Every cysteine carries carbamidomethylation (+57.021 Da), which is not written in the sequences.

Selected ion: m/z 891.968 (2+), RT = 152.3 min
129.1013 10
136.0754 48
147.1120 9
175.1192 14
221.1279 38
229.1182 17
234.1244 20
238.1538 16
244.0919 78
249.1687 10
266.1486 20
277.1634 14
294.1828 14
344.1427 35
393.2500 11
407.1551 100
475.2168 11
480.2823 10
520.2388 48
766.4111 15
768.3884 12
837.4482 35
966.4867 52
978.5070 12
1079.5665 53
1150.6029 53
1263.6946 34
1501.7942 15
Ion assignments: 147.1120 -> y1; 294.1828 -> y2; 393.2500 -> y3; 480.2823 -> y4; 766.4111 -> y7; 837.4482 -> y8; 966.4867 -> y9; 1079.5665 -> y10; 1150.6029 -> y11; 1263.6946 -> y12; 244.0919 -> b2; 407.1551 -> b3; 520.2388 -> b4; 129.1013 -> y1-H2O; 136.0754 -> immonium Y
Suggested sequence: NEYLLALEATNASVFK
Confidence in the match: confident
Backbone bonds with an ion: 12 of 15
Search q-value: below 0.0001
Protein's organism: Mus musculus
Observed mass: 1781.921 Da
Order not fixed by the main ion series: N1-E2, T10-A12

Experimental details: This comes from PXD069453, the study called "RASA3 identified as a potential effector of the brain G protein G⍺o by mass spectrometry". In terms of species, the sample is from Mus musculus. The sample: material: whole brain lysate immunoprecipitate; treatment: anti-Gαo IP, GTPγS; dose: 100 µM nucleotide; extract: gel plug in-gel tryptic digest. The digest was prepared with trypsin. These spectra were measured on Q Exactive Plus.